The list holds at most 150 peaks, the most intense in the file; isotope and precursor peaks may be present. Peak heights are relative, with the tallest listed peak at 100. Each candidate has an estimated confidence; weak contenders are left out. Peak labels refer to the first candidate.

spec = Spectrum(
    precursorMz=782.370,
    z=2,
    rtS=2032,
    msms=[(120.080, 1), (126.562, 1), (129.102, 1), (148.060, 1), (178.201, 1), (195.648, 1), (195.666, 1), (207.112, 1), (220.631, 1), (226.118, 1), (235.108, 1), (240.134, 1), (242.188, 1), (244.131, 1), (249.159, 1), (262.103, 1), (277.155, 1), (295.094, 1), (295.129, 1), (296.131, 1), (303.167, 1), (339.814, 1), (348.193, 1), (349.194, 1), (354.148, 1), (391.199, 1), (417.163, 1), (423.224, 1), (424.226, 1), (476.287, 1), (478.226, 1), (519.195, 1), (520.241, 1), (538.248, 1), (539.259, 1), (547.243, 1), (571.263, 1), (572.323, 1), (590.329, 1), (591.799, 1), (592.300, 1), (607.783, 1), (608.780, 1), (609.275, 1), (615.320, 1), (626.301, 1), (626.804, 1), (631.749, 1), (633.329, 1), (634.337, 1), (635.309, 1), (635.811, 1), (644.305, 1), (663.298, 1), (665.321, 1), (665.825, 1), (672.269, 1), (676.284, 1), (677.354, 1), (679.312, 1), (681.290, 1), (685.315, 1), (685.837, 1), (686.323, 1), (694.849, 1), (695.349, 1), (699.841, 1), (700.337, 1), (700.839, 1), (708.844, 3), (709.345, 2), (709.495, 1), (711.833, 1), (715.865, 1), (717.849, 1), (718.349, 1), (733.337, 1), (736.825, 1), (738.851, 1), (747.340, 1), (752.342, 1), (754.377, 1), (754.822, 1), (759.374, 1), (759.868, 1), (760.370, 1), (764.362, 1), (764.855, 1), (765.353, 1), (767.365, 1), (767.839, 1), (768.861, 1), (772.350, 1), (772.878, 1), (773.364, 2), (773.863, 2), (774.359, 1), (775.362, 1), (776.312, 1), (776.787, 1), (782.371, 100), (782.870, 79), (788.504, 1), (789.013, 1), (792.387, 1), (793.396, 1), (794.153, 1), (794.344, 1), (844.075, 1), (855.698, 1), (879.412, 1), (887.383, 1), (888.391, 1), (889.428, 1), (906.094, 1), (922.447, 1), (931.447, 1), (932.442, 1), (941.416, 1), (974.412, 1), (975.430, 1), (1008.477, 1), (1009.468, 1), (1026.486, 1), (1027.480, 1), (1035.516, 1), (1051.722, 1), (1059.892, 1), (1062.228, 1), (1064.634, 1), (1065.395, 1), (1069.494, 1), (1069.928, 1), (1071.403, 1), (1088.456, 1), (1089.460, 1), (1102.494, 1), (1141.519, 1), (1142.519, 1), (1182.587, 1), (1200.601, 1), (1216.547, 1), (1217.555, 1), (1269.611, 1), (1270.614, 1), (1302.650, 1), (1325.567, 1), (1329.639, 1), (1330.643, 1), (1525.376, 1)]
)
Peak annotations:
- y1 +E, 148.060
- y2 +F, 295.129
- y3 +K, 423.224
- y4 +D, 538.248
- y5 +F, 685.315
- y6 +S, 772.350
- y7 +D, 887.383
- y8 +S, 974.412
- y9 +N, 1088.456
- y10 +K, 1216.547
- y10++, 608.780
- y11 +I, 1329.639
- y11++, 665.321
- y12++ +F, 738.851
- b2 +SF, 235.108
- b3 +I, 348.193
- b4 +K, 476.287
- b5 +N, 590.329
- b6 +S, 677.354
- b7 +D, 792.387
- b8 +S, 879.412
- b9 +F, 1026.486
- b10 +D, 1141.519
- b10++, 571.263
- b11 +K, 1269.611
- b11++, 635.309
- b12++ +F, 708.844
- y4-H2O, 520.241
- b5-H2O, 572.323
- b9-H2O, 1008.477
- b9-NH3, 1009.468
- b11-H2O++, 626.301
- b12-H2O++, 699.841
- a2, 207.112
- p-H2O++, 773.364
- p-NH3++, 773.863
- p++, 782.371
- int(IK), 242.188
- int(DK), 244.131
- int(FDK), 391.199
- int(SFDK), 478.226
- immonium F, 120.080
- y2 isotope, 296.131
- b3 isotope, 349.194
- y3 isotope, 424.226
- b11-H2O++ isotope, 626.804
- b11++ isotope, 635.811
- y11++ isotope, 665.825
- y5 isotope, 686.323
- b12-H2O++ isotope, 700.337
- b12-H2O++ 2nd isotope, 700.839
- b12++ isotope, 709.345
- p-NH3++ isotope, 774.359
- p++ isotope, 782.870
- b7 isotope, 793.396
- y7 isotope, 888.391
- y9 isotope, 1089.460
- b10 isotope, 1142.519
- y10 isotope, 1217.555
- b11 isotope, 1270.614
- y11 isotope, 1330.643
First choice: SFIKNSDSFDKFE
Reliability: confident, 99%
Mods: none | Theoretical neutral mass: 1562.7253 Da | Matched intensity: 97% | Bond coverage: 12 of 12 | Stretches of unproven order: none

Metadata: The sample: run type: standard. Dissociation method: HCD. No biological sample was used; the peptides were synthesised.